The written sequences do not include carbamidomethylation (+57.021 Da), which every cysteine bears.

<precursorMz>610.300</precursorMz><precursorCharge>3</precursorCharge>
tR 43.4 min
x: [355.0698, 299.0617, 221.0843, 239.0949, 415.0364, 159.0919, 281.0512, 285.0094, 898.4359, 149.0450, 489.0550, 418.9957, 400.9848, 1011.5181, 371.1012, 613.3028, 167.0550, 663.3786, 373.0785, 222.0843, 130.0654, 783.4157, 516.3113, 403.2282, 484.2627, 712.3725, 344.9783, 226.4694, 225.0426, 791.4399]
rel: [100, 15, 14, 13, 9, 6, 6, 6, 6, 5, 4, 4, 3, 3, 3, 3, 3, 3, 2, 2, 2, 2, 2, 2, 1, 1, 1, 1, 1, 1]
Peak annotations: 484.26 (y4) | 613.30 (y5 +E) | 712.37 (y6 +V) | 783.42 (y7 +A) | 898.44 (y8 +D) | 1011.52 (y9 +I) | 159.09 (imm(W))
Proposed peptides:
1) WSTESNLIDAVEHTAR (prob. 0.90)
Modifications: none
Elemental formula: C78H121N23O28
Bond coverage: 6 of 15

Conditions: Experimental condition: organism: Mycobacterium smegmatis; material: cell lysate immunoprecipitate; treatment: anti-FLAG pull-down; time: 12 h growth. Proteolytic enzyme: trypsin. Tandem mass spectra were obtained on orbitrap by means of HCD fragmentation.